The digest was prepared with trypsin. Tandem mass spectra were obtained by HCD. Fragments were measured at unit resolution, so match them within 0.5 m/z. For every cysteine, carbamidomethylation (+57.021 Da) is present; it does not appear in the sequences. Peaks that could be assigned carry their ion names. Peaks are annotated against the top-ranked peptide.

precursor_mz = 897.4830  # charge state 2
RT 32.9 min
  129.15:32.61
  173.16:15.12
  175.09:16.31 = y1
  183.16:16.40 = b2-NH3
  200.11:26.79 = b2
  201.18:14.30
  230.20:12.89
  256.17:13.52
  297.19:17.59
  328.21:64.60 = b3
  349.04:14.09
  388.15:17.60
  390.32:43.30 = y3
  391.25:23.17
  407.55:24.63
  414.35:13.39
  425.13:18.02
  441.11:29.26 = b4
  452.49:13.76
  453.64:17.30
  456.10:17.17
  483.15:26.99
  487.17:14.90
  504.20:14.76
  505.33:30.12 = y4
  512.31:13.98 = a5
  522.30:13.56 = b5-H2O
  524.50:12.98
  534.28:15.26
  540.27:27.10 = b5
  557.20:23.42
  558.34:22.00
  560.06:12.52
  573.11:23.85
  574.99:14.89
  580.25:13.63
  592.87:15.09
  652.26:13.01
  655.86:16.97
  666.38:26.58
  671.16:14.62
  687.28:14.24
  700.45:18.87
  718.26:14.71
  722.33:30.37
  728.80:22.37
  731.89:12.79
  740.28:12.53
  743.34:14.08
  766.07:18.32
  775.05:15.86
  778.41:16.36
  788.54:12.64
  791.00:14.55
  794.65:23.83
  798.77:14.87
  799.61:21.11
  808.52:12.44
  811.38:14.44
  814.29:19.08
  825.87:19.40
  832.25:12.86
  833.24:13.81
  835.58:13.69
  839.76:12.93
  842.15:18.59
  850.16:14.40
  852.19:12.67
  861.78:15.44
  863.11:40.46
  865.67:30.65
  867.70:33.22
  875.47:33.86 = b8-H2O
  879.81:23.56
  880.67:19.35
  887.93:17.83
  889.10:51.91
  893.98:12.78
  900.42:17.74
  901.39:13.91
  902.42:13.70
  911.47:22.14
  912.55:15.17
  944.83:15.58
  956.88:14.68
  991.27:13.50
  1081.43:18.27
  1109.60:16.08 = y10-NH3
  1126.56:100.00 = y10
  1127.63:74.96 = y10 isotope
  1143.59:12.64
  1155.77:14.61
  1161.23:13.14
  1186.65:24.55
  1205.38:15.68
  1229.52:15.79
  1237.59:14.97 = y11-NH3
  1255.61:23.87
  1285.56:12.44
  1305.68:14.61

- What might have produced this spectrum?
  AQQIVQPQSPLVDSQR (confidence 0.99)

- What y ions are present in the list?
  y1, y3, y4 and y10.